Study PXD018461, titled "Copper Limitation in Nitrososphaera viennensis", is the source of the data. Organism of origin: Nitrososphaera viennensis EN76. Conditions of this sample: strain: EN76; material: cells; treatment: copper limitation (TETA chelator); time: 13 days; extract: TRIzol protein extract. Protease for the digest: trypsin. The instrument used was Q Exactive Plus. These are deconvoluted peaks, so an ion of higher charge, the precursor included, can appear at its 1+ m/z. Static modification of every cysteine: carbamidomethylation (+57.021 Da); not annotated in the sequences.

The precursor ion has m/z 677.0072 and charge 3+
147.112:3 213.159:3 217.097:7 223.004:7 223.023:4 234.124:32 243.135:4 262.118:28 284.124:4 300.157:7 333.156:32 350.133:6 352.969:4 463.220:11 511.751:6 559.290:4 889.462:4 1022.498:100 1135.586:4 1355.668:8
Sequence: NFAVIEGYIPADMEGKFK
How sure: very likely
Alternative assignments: -
Precursor mass error: -1.4 ppm | Bonds covered: 7 of 17 | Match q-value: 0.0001 | From protein: A-type ATP synthase subunit I (atpI, A0A060HN12) | Taxon: Nitrososphaera viennensis | Observed mass: 2028.000 Da | Stretches of unproven order: N1-F2, V4-E6, G7-Y8, A11-F17
Peak assignments: y9 = 1022.498, b3 = 333.156, a2 = 234.124, b2 = 262.118, y8^2 = 463.220, y12 = 1355.668, IEG internal = 300.157, EGY internal = 350.133, y9^2 = 511.751, y10-18^2 = 559.290, y10 = 1135.586, PAD internal = 284.124, IE internal = 243.135, VI internal = 213.159, y1 = 147.112